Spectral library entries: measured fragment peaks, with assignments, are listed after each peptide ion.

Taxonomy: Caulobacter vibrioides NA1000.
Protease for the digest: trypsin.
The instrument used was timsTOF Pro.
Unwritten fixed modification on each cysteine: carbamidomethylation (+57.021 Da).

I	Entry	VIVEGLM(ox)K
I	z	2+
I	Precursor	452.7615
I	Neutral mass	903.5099
(628.369 m/z, 100) "y6-CH4SO"
(692.365 m/z, 72) "y6"
(593.293 m/z, 40) "y5"
(628.343 m/z, 31)
(529.298 m/z, 19) "y5-CH4SO"
(805.448 m/z, 18) "y7"
(806.441 m/z, 16)
(464.248 m/z, 14) "y4"
(575.287 m/z, 12) "y5-H2O"
(245.165 m/z, 12)
(630.327 m/z, 10)
(673.326 m/z, 10)
(601.344 m/z, 10)
(385.230 m/z, 9)
(388.644 m/z, 9)
(418.250 m/z, 9)
(511.287 m/z, 9)
(554.302 m/z, 9)
(718.348 m/z, 9)
(806.394 m/z, 9)
(723.403 m/z, 9)
(400.257 m/z, 8) "y4-CH4SO"
(472.218 m/z, 8)
(242.103 m/z, 8)
(372.236 m/z, 8)
(467.201 m/z, 8)
(446.218 m/z, 8)
(531.290 m/z, 8)
(574.335 m/z, 8)
(672.329 m/z, 8)
(290.176 m/z, 8)
(314.134 m/z, 8)
(387.178 m/z, 8)
(593.330 m/z, 8)
(802.399 m/z, 8)
(641.319 m/z, 8)
(413.181 m/z, 7)
(589.295 m/z, 7)
(741.457 m/z, 7)
(635.370 m/z, 7)
(448.194 m/z, 7)
(530.327 m/z, 7)
(542.311 m/z, 7)
(578.330 m/z, 7)
(634.353 m/z, 7)
(344.167 m/z, 7)
(373.193 m/z, 7)
(566.281 m/z, 6)
(417.246 m/z, 6)
(418.237 m/z, 6)
(446.272 m/z, 6)
(447.189 m/z, 6) "internal-EGLM(ox)"
(586.328 m/z, 6)
(417.195 m/z, 6)
(586.297 m/z, 6)
(289.114 m/z, 6)
(311.150 m/z, 6)
(557.348 m/z, 6)
(321.181 m/z, 6)
(529.267 m/z, 6)
(330.179 m/z, 5)
(599.258 m/z, 5)
(694.312 m/z, 5)
(448.224 m/z, 5)
Conf.: 0.99

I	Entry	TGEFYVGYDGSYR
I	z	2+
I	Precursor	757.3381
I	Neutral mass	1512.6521
(817.343 m/z, 100) "y7"
(597.253 m/z, 42) "y5"
(1514.766 m/z, 31)
(916.411 m/z, 20) "y8"
(1079.474 m/z, 17) "y9"
(570.253 m/z, 15)
(760.325 m/z, 14) "y6"
(1453.683 m/z, 13)
(407.192 m/z, 10) "a4"
(553.234 m/z, 10)
(482.235 m/z, 9) "y4"
(754.340 m/z, 8) "b7"
(580.236 m/z, 8) "b5-H2O"
(669.321 m/z, 7) "a6"
(625.293 m/z, 7)
(288.114 m/z, 6) "b3"
(277.112 m/z, 6)
(697.312 m/z, 6) "b6"
(534.260 m/z, 5)
(817.381 m/z, 5)
(748.330 m/z, 4) "p-H2O^2+"
(1519.562 m/z, 4)
(552.251 m/z, 4)
(747.878 m/z, 4)
(1139.580 m/z, 4)
(451.189 m/z, 4)
(488.254 m/z, 4)
(492.758 m/z, 4)
(614.278 m/z, 4)
(624.300 m/z, 4)
(433.164 m/z, 3)
(277.120 m/z, 3)
(407.171 m/z, 3)
(581.255 m/z, 3)
(401.151 m/z, 3)
(525.282 m/z, 3)
(334.136 m/z, 3) "internal-GEF"
(661.823 m/z, 3)
(489.227 m/z, 3)
(545.661 m/z, 3)
(563.240 m/z, 3)
(985.882 m/z, 3)
(435.189 m/z, 3) "b4"
(370.174 m/z, 3)
(433.219 m/z, 3)
(344.184 m/z, 3)
(719.673 m/z, 3)
(721.395 m/z, 3)
(710.839 m/z, 3)
(329.167 m/z, 3)
(706.847 m/z, 3)
(752.688 m/z, 3)
(1083.454 m/z, 3)
(317.150 m/z, 3)
(336.153 m/z, 3)
(613.784 m/z, 3) "y10^2+"
(648.755 m/z, 3)
(698.268 m/z, 3)
(703.840 m/z, 3)
(748.870 m/z, 3)
(749.386 m/z, 3)
(1033.359 m/z, 3)
(535.232 m/z, 3)
(633.304 m/z, 3)
Conf.: 0.90

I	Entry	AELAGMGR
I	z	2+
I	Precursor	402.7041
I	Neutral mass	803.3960
(491.241 m/z, 100) "y5"
(604.325 m/z, 84) "y6"
(420.201 m/z, 61) "y4"
(346.155 m/z, 13) "y3-NH3"
(715.359 m/z, 11) "y7-H2O"
(493.218 m/z, 9)
(733.369 m/z, 9) "y7"
(604.349 m/z, 9)
(215.114 m/z, 7) "y2-NH3"
(407.165 m/z, 7)
(317.663 m/z, 6)
(456.203 m/z, 5)
(444.297 m/z, 5)
(526.309 m/z, 5)
(537.275 m/z, 4)
(378.195 m/z, 4)
(494.239 m/z, 4)
(324.062 m/z, 4)
(457.192 m/z, 4)
(440.052 m/z, 4)
(569.284 m/z, 4)
(290.219 m/z, 4)
(363.182 m/z, 4) "y3"
(718.349 m/z, 4)
(491.304 m/z, 3)
(504.284 m/z, 3)
(621.327 m/z, 3)
(719.384 m/z, 3)
(251.139 m/z, 3)
(294.147 m/z, 3)
(308.157 m/z, 3)
(380.172 m/z, 3)
(386.160 m/z, 3)
(474.212 m/z, 3) "y5-NH3"
(678.341 m/z, 3)
(414.231 m/z, 3)
(477.210 m/z, 3)
(720.366 m/z, 3)
(387.272 m/z, 3)
(223.115 m/z, 3)
(607.316 m/z, 3)
(305.129 m/z, 3)
(407.302 m/z, 3)
(349.152 m/z, 3)
(385.162 m/z, 3)
(588.292 m/z, 2)
(695.221 m/z, 2)
(605.258 m/z, 2)
(613.353 m/z, 2)
(744.353 m/z, 2)
(473.230 m/z, 2)
(744.599 m/z, 1)
Conf.: 0.99